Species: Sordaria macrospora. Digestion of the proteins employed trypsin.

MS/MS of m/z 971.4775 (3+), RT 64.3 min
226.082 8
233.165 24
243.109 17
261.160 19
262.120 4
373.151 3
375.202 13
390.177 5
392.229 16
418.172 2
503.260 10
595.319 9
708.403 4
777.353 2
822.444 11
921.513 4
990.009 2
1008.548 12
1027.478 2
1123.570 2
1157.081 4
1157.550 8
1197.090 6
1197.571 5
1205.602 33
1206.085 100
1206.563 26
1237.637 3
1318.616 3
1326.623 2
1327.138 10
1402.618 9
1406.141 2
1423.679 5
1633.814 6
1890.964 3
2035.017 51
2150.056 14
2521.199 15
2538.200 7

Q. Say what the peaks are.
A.
595.319,y5
708.403,y6 +I
822.444,y7 +N
921.513,y8 +V
1008.548,y9 +S
1123.570,y10 +D
1423.679,y13 +GEN
1633.814,y15 +PL
1890.964,y17 +TR
2035.017,y19 +GS
2150.056,y20 +D
2538.200,y23 +QPY
1326.623,y24^2 +N
261.160,b2 +LF
375.202,b3 +N
503.260,b4 +Q
2521.199,y23-17
233.165,a2
243.109,internal-NQ
262.120,internal-FN
390.177,internal-FNQ

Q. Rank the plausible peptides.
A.
1. LFNQPYDGSTRPLGENDSVNISAYVR: 0.99

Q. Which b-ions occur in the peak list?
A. b2, b3 and b4.